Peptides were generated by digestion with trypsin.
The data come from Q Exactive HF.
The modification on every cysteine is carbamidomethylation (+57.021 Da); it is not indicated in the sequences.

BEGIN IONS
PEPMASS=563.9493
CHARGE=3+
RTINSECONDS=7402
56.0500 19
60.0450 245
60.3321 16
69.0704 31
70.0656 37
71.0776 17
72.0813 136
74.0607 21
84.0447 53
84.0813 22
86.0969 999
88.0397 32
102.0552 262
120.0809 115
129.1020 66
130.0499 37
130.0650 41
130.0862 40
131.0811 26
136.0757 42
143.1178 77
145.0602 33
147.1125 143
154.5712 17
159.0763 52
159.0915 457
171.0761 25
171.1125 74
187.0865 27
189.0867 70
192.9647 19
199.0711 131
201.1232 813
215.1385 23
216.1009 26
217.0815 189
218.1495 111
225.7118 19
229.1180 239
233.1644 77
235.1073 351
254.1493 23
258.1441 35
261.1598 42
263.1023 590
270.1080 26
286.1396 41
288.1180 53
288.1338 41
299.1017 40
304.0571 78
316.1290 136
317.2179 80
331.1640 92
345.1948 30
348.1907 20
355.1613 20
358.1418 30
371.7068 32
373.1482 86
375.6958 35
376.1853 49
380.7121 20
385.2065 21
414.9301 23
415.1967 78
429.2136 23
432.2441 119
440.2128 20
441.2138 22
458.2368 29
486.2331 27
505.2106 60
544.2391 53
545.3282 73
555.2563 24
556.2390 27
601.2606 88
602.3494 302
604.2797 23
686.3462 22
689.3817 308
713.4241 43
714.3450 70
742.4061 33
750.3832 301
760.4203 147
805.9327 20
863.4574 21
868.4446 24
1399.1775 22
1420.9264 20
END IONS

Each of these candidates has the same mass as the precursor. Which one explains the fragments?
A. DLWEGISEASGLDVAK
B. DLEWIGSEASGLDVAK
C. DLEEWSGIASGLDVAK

A, i.e. DLWEGISEASGLDVAK. Match counts for b and y ions: 16 for A, 14 for B and 12 for C.

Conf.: 99%
Peak annotations:
  147.1125 y1
  74.0607 y1 2+
  218.1495 y2
  317.2179 y3
  432.2441 y4
  545.3282 y5
  602.3494 y6
  689.3817 y7
  345.1948 y7 2+
  760.4203 y8
  380.7121 y8 2+
  229.1180 b2
  415.1967 b3
  544.2391 b4
  601.2606 b5
  714.3450 b6
  129.1020 y1-H2O
  130.0862 y1-NH3
  742.4061 y8-H2O
  371.7068 y8-H2O 2+
  88.0397 a1
  201.1232 a2
  686.3462 a6
  131.0811 int. AS-CO
  143.1178 int. GI-CO
  145.0602 int. SG
  159.0763 int. AS
  171.1125 int. GI
  189.0867 int. SE-CO
  199.0711 int. SE-H2O
  217.0815 int. SE
  258.1441 int. GIS
  270.1080 int. SEA-H2O
  286.1396 int. GLD
  288.1180 int. SEA
  288.1338 int. WE-CO
  316.1290 int. WE
  373.1482 int. WEG
  385.2065 int. GLDV
  429.2136 int. LWE
  486.2331 int. LWEG
  60.0450 imm(S)
  72.0813 imm(V)
  84.0447 imm(E-H2O)
  84.0813 imm(K-NH3)
  86.0969 imm(L/I)
  102.0552 imm(E)
  159.0915 imm(W)